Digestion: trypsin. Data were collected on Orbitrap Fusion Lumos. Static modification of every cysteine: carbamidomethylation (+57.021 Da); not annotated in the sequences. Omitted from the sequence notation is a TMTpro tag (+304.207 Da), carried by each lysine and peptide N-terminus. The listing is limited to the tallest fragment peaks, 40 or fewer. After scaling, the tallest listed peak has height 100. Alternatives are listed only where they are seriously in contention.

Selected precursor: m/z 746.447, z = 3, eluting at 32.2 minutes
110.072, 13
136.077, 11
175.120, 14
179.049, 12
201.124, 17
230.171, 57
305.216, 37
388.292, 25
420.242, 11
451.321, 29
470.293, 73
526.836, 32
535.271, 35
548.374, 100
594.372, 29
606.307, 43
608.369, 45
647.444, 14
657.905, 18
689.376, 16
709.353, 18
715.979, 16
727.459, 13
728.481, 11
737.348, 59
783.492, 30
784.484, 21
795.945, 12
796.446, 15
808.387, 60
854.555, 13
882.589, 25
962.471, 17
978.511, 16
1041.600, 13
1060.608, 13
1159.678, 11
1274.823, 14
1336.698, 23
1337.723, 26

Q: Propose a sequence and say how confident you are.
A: {"DDAMAPGPVKVPK": "99%"}

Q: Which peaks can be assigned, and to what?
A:
intact tag: 305.216
b1+: 420.242
y1+: 451.321
b2+: 535.271
y2+: 548.374
b3+: 606.307
y3+: 647.444
a4+: 709.353
b4+: 737.348
b10++: 795.945
b10++ 13C: 796.446
b5+: 808.387

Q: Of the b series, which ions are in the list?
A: b1, b2, b3, b4, b5 and b10.

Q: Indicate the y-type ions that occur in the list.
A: y1, y2 and y3.